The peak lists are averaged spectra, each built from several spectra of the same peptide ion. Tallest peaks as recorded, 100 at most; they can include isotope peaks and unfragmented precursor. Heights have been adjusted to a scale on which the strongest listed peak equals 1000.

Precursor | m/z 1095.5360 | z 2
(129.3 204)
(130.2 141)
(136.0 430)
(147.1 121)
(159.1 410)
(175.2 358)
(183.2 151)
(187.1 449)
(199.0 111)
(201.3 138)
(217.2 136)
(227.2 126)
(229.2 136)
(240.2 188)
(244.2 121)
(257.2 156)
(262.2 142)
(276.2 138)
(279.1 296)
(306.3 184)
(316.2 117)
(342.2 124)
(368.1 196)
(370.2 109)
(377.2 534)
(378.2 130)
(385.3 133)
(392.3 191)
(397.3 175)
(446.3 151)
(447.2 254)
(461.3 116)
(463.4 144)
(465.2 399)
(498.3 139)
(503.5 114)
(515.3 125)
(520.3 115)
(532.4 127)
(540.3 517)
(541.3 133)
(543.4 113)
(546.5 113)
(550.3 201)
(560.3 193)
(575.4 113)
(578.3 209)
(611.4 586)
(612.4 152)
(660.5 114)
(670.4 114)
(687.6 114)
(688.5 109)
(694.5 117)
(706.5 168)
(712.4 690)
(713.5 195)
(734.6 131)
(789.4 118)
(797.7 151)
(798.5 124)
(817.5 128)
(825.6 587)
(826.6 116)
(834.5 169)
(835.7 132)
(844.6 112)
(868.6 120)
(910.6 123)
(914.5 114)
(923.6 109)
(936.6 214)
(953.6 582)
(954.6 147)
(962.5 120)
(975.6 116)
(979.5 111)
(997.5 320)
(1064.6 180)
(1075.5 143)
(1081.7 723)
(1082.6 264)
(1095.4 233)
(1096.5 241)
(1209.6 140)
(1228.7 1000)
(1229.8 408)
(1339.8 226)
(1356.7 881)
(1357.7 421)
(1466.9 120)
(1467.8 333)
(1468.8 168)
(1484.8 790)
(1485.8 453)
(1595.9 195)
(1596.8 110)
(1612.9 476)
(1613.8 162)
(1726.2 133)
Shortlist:
1) SVYDLQQQFQQLTAYAMR, firm, 99%
Mods: none; Backbone bonds with an ion: 15 of 17; Order not shown by the fragments: S1-V2, Y3-D4
Annotated peaks: 136.0: Imm-Y | 159.1: a2 | 175.2: y1 | 187.1: b2 | 306.3: y2 | 377.2: y3 | 378.2: y3 M+1 | 447.2: b4-18 | 465.2: b4 | 540.3: y4 | 541.3: y4 M+1 | 550.3: a5 | 560.3: b5-18 | 578.3: b5 | 611.4: y5 | 612.4: y5 M+1 | 694.5: y6-18 | 706.5: b6 | 712.4: y6 | 713.5: y6 M+1 | 817.5: b7-17 | 825.6: y7 | 826.6: y7 M+1 | 834.5: b7 | 936.6: y8-17 | 953.6: y8 | 954.6: y8 M+1 | 962.5: b8 | 1064.6: y9-17 | 1081.7: y9 | 1082.6: y9 M+1 | 1209.6: a10 | 1228.7: y10 | 1229.8: y10 M+1 | 1356.7: y11 | 1357.7: y11 M+1 | 1467.8: y12-17 | 1468.8: y12-17 M+1 | 1484.8: y12 | 1485.8: y12 M+1 | 1595.9: y13-17 | 1596.8: y13-17 M+1 | 1612.9: y13 | 1613.8: y13 M+1

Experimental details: Sample origin: Zea mays. Spectra were acquired by HCD fragmentation. Fragment tolerance: 0.5 m/z.